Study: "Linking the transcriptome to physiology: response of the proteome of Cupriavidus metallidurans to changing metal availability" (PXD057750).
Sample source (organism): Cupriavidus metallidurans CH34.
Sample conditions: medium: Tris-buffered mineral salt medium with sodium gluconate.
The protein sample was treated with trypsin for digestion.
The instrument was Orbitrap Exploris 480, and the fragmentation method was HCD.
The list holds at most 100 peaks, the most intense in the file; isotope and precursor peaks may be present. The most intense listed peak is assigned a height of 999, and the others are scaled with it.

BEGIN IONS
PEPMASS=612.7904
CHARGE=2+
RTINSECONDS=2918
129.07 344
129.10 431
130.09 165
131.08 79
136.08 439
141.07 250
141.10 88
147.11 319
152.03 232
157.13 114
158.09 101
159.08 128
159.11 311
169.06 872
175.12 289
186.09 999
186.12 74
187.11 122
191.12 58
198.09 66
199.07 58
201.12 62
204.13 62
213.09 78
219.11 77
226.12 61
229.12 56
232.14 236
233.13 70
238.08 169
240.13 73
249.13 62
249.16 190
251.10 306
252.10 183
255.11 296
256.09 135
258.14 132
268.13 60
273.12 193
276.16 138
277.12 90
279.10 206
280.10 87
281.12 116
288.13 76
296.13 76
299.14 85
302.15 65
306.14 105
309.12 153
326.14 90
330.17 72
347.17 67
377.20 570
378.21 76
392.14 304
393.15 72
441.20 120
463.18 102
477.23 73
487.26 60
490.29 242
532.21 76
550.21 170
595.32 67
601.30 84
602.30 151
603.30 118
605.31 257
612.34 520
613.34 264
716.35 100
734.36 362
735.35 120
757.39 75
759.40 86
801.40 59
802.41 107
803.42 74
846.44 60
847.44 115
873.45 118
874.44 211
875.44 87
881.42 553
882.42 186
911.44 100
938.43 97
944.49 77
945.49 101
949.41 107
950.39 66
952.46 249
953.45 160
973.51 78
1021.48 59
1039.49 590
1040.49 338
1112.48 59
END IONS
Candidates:
#1 GQSAFEDITEK | secure, 99%
Mods: none | Explained intensity: 53% | Cleavages seen: 9 of 10 | Protein: Alkyl hydroperoxide reductase C (ahpC, Q1LLZ7) | Residues: 27-37 | Peptide ends: one end was not made by the enzyme
Fragment assignments:
y1: 147.11
y2: 276.16
y3: 377.20
y4: 490.29
y5: 605.31
y6: 734.36
y7: 881.42
y8: 952.46
y9: 1039.49
b2: 186.09
b3: 273.12
y1-H2O: 129.10
y1-NH3: 130.09
y2-H2O: 258.14
y6-H2O: 716.35
y9-H2O: 1021.48
b2-NH3: 169.06
b3-H2O: 255.11
b3-NH3: 256.09
b4-H2O: 326.14
a2: 158.09
int. SA-CO: 131.08
int. SA-H2O: 141.07
int. SA: 159.08
int. AF-CO: 191.12
int. DI-CO: 201.12
int. AF: 219.11
int. DI: 229.12
int. FE: 277.12
int. SAF-H2O: 288.13
int. SAF: 306.14
int. FED: 392.14
int. AFED: 463.18
y3 13C: 378.21
int. FED 13C: 393.15
y6 13C: 735.35
y7 13C: 882.42
y8 13C: 953.45
y9 13C: 1040.49